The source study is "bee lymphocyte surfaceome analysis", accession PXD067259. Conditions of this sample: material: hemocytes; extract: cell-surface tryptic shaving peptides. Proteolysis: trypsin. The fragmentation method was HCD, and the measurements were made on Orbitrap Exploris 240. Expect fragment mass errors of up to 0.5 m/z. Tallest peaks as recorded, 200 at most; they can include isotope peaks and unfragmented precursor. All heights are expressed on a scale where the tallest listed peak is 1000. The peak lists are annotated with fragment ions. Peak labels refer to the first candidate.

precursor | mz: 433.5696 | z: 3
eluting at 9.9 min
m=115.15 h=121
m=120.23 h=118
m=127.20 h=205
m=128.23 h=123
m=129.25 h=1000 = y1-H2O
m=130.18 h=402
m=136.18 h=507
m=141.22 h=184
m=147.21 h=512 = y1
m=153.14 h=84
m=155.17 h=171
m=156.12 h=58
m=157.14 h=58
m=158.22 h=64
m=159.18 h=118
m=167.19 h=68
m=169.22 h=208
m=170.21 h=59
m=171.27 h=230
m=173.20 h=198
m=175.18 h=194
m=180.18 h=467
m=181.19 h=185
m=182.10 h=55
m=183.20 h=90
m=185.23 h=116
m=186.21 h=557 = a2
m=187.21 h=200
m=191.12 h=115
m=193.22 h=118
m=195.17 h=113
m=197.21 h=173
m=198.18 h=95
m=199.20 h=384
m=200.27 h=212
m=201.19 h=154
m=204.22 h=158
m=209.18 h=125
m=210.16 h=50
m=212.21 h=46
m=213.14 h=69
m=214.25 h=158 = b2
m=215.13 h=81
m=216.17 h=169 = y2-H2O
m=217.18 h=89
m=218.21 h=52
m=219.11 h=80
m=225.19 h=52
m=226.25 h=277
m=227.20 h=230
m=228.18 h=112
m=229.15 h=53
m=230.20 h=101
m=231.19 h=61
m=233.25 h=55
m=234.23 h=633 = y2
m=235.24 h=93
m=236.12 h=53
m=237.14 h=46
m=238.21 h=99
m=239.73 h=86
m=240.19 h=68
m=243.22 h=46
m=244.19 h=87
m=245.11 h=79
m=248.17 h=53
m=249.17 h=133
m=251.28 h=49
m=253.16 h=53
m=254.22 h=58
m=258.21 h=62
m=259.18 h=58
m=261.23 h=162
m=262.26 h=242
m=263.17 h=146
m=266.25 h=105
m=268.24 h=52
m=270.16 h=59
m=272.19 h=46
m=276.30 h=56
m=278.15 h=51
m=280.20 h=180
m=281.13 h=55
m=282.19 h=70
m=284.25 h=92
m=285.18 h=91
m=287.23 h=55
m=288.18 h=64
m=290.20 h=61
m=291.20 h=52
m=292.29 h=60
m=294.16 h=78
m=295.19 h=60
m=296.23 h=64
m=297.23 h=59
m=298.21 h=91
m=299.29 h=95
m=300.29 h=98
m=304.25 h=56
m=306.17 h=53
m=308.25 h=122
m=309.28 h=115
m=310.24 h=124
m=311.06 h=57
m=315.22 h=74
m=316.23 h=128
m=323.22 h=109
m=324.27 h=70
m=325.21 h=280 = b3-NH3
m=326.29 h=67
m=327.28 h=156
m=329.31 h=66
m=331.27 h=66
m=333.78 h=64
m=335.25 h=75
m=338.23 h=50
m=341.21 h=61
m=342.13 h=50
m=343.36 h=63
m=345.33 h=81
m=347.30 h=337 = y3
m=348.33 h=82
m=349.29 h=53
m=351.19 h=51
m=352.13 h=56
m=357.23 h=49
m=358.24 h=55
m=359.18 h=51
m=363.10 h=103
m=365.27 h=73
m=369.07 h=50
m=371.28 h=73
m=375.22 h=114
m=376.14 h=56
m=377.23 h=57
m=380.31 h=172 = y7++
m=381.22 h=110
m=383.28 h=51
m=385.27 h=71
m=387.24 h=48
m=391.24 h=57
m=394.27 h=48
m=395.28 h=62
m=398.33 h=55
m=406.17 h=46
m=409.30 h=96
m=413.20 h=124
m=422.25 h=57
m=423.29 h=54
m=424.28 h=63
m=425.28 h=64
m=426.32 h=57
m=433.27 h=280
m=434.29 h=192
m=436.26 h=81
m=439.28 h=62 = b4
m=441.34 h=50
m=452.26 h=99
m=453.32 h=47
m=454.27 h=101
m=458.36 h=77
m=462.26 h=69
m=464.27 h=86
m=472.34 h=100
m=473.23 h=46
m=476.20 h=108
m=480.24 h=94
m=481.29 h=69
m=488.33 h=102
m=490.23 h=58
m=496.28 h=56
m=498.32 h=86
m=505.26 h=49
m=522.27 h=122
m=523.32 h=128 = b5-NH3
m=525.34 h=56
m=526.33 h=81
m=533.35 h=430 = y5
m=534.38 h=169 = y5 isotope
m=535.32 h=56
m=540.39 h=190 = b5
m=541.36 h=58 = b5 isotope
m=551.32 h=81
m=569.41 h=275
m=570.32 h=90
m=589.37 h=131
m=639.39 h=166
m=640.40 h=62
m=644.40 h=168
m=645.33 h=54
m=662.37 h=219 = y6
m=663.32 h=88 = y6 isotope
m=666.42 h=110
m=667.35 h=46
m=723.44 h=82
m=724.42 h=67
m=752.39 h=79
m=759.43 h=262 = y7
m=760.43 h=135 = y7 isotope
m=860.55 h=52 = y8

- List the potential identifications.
  NVKPTPEGELSK
ID confidence: 99%
Alternative assignments: none close